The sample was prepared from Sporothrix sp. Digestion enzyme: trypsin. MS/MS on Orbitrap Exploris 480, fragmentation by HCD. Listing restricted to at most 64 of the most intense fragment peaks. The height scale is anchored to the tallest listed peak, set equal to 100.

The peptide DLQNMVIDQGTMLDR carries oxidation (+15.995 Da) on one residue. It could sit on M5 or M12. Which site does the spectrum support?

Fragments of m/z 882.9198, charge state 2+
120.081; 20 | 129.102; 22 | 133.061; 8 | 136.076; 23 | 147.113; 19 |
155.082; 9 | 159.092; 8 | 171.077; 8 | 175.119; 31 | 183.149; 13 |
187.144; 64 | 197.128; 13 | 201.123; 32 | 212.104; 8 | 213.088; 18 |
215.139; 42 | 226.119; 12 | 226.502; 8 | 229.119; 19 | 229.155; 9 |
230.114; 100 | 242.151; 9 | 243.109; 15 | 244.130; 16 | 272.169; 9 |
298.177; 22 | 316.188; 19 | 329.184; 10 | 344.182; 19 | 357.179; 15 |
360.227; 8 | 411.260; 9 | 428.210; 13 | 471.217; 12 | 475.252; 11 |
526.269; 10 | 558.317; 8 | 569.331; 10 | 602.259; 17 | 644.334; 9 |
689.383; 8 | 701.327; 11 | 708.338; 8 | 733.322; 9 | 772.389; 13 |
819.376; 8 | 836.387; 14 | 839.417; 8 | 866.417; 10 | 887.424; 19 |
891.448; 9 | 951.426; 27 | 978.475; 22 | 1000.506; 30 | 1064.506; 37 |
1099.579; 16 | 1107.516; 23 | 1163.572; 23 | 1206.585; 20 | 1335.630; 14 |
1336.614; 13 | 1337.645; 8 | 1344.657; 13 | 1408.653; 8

The ions y8 at 951.426, y9 at 1064.506 and y10 at 1163.572 fit M12 and not M5. Site = M12; peptide = DLQNMVIDQGTM[Oxidation]LDR.

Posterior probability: 99%
Peaks accounted for: y1 175.119; a2 201.123; b2 229.119; a3 329.184; b3 357.179; b4 471.217; b5 602.259; y6-CH4SO 644.334; b6 701.327; y6 708.338; y7-NH3 819.376; y7 836.387; y8-CH4SO 887.424; y8 951.426; y9-CH4SO 1000.506; y9 1064.506; y10-CH4SO 1099.579; y10 1163.572; y12-CH4SO 1344.657; y12 1408.653